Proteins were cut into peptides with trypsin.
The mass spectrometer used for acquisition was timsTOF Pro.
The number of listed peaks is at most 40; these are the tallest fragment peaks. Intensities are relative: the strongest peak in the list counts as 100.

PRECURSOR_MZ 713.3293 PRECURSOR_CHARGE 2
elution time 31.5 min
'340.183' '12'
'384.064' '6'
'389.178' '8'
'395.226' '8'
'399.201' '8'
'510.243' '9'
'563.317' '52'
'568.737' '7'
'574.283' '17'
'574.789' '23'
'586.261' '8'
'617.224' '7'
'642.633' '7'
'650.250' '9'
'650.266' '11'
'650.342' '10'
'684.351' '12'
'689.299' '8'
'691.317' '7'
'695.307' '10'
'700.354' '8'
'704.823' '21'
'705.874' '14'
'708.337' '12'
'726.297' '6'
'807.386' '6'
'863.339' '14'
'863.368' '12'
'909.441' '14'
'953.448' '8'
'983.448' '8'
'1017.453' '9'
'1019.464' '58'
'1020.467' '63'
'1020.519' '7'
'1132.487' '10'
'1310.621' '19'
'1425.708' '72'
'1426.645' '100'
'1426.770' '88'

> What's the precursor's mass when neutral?
Using (m/z − 1.00728) × 2, the mass is 1424.644 Da.

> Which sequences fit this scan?
  DYKPDEDPATFK (99%)

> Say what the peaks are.
1020.467 = y9+ isotope; 1019.464 = y9+; 563.317 = y5+; 574.789 = y10++ isotope; 1310.621 = y11+; 574.283 = y10++; 863.339 = b7+; 395.226 = y3+; 389.178 = b3-H2O+; 807.386 = y7+

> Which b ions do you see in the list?
b7.